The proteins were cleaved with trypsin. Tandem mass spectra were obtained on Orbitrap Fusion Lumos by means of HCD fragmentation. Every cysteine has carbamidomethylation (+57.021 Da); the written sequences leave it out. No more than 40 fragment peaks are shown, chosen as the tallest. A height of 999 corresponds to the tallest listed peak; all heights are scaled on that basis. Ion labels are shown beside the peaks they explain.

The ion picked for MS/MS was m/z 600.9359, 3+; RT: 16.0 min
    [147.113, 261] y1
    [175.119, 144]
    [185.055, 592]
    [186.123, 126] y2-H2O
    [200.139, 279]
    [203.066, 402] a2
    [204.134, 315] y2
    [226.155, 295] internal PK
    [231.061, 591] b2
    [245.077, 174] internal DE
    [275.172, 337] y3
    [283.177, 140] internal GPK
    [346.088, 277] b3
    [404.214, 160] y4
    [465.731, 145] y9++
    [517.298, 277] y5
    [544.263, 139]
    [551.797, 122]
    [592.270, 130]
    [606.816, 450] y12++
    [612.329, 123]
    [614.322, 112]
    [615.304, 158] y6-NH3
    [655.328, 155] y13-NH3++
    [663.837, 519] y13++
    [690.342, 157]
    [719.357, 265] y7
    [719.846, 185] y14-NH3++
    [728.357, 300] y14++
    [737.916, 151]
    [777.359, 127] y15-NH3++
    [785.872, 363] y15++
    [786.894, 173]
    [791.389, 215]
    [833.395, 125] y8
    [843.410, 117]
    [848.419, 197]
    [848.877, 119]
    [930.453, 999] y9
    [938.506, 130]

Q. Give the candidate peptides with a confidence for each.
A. DDDENGPKPNSDLEAGK
Match confidence: confident, 99%
Could also be: none

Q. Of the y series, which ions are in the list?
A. y1, y2, y3, y4, y5, y7, y8, y9, y12, y13, y14 and y15.

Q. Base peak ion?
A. Identity of m/z 930.453: y9 - the last 9 residues (PNSDLEAGK), charge 1+.

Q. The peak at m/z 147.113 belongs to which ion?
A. m/z 147.113 is y1: the last residue (K), charge 1+.

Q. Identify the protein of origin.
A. Sodium channel protein type 1 subunit alpha (Scn1a, A2APX8), residues 43 to 59.